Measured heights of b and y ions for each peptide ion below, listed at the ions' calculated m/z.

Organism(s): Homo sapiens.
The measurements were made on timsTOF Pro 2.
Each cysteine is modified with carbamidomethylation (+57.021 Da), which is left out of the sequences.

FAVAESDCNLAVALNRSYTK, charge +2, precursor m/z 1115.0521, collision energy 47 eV
219.113 88 b2
318.181 61 b3
605.293 100 b6
881.484 66 y7
952.521 68 y8

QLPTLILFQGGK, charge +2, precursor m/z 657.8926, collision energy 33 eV
242.150 4 b2
261.156 30 y3
339.203 27 b3
389.214 39 y4
536.283 42 y5
553.334 7 b5
649.367 62 y6
666.419 26 b6
762.451 46 y7
779.503 31 b7
875.535 7 y8
976.583 33 y9
1073.635 100 y10
1186.719 27 y11

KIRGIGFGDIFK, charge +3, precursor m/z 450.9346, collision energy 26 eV
472.769 100 b9++
522.292 69 y4
529.311 67 b10++
555.309 72 y10++
568.393 42 b5
579.314 84 y5
611.851 50 y11++
625.414 58 b6
726.382 74 y6
772.483 35 b7
783.404 58 y7
944.531 57 b9
953.509 55 y9

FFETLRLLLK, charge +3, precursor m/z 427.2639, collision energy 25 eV
428.803 80 y7++
493.324 100 y8++
525.234 58 b4
566.858 58 y9++
642.466 54 y5
856.598 30 y7
985.640 49 y8

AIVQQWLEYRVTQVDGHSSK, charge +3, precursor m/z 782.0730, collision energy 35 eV
284.197 46 b3
515.257 59 y5
540.314 100 b5
753.371 77 y13++
809.913 63 y14++
839.477 36 b7
902.952 58 y15++
958.459 87 y9
966.982 43 y16++
1031.011 79 y17++
1080.545 61 y18++
1376.692 29 y12

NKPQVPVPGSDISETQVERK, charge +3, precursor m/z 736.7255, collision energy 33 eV
303.214 97 y2
332.692 69 b6++
488.757 66 y8++
502.780 100 b10++
545.299 55 y9++
560.293 91 b11++
567.325 59 b5
659.383 39 y5
660.351 52 b13++
723.365 52 y13++
724.873 63 b14++
760.431 14 y6
763.446 47 b7
772.899 49 y14++
821.426 59 y15++
839.426 51 b16++
870.960 53 y16++
889.474 36 y7
976.506 6 y8
983.516 52 y18++
1089.590 34 y9
1119.579 44 b11

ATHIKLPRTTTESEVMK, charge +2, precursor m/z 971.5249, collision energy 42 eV
377.222 100 y3
423.235 72 b4
1220.711 11 b11
1349.754 49 b12
1391.720 87 y12

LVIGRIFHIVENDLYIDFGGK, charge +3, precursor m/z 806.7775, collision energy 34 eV
326.244 5 b3
408.224 61 y4
468.793 81 b8++
523.251 17 y5
525.335 87 b9++
574.869 77 b10++
636.335 41 y6
639.390 47 b11++
696.411 82 b12++
741.877 72 y13++
753.925 13 b13++
799.398 16 y7
799.519 90 b7
810.407 52 y14++
810.467 61 b14++
912.483 41 y8
936.578 31 b8
1006.054 30 b17++
1027.510 40 y9
1047.044 46 y18++
1049.662 33 b9
1079.588 36 b18++
1103.586 28 y19++
1141.552 100 y10
1270.595 25 y11
1277.773 5 b11
1369.663 49 y12
1482.747 31 y13
1506.843 5 b13

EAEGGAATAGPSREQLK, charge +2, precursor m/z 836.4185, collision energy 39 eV
515.210 81 b6
687.294 100 b8
758.332 63 b9
914.505 52 y8
985.543 51 y9
1157.627 59 y11

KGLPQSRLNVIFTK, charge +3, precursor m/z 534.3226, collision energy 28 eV
248.160 31 y2
299.208 29 b3
384.230 50 b7++
395.229 19 y3
495.808 41 y8++
497.793 37 b9++
508.313 31 y4
539.324 59 y9++
547.327 78 b10++
603.354 47 y10++
603.870 43 b11++
607.381 28 y5
651.880 84 y11++
677.404 98 b12++
708.422 100 y12++
721.424 36 y6
727.928 36 b13++
736.933 54 y13++
834.508 41 y7
880.536 31 b8
1093.648 26 b10
1205.700 20 y10
1206.732 23 b11

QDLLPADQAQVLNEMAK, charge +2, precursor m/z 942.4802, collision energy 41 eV
244.093 42 b2
349.190 31 y3
357.177 100 b3
470.261 42 b4
592.276 28 y5
638.351 8 b6
705.360 25 y6
804.428 8 y7
881.436 27 b8
932.487 26 y8
1003.524 15 y9
1131.583 18 y10
1246.610 21 y11
1317.647 4 y12
1414.699 37 y13
1527.784 19 y14

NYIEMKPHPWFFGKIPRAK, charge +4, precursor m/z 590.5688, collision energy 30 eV
278.114 45 b2
391.198 49 b3
458.790 38 y8++
471.304 100 y4
520.240 60 b4
532.324 75 y9++
584.388 62 y5
625.364 81 y10++
673.890 64 y11++
712.483 60 y6
722.348 51 b11++
769.504 48 y7
790.946 76 y13++
795.882 53 b12++
854.994 56 y14++
916.573 50 y8
920.514 61 y15++
1013.487 56 b8
1063.641 34 y9
1346.773 55 y11

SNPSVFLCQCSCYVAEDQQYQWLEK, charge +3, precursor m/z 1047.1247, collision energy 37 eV
276.155 100 y2
386.167 43 b4
389.239 47 y3
485.235 92 b5
575.319 80 y4
619.296 84 y9++
632.304 99 b6
683.817 60 y10++
703.377 55 y5
719.336 94 y11++
745.388 60 b7
768.870 49 y12++
866.441 48 y6
905.419 36 b8
930.417 90 y14++
994.499 56 y7
1033.477 58 b9
1053.948 40 y16++
1117.978 71 y17++
1122.558 6 y8
1193.508 40 b10
1237.585 45 y9
1254.535 42 y19++
1280.540 41 b11
1328.069 51 y20++
1366.627 44 y10
1437.664 38 y11
1440.570 47 b12
1469.646 62 y23++
1603.634 42 b13